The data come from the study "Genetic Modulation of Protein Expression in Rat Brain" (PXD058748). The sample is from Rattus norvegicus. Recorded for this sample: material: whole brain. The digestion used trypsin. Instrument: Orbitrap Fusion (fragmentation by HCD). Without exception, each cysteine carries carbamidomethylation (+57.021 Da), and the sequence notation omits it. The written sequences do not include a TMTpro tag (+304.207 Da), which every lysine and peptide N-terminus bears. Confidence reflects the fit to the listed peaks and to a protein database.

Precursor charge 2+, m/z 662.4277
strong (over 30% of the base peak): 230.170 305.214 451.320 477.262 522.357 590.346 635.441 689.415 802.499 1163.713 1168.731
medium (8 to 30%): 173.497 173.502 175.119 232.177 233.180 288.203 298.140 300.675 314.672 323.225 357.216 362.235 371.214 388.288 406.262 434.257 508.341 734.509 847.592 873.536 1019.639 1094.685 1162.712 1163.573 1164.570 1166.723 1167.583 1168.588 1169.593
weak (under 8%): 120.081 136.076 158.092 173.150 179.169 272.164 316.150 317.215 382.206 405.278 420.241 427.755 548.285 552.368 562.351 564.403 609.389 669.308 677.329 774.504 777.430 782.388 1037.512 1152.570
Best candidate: GDIVIAK
Certainty: low
Alternatives: GDIVLAK, low
The sequence fits with Ile and with Leu.
Neutral mass: 1322.841 Da
Peak assignments (best match): 689.415 is b_4+; 477.262 is b_2+; 451.320 is y_1+; 522.357 is y_2+; 590.346 is b_3+; 635.441 is y_3+; 802.499 is b_5+; 305.214 is intact tag; 873.536 is b_6+; 734.509 is y_4+; 847.592 is y_5+; 362.235 is b_1+; 562.351 is a_3+; 774.504 is a_5+
Probable second peptide in the scan: TLEEMELR/2 at m/z 662.86, with 175.119 is y_1+; 288.203 is y_2+; 548.285 is y_4+; 677.329 is y_5+; 777.430 is b_4+; 1037.512 is b_6+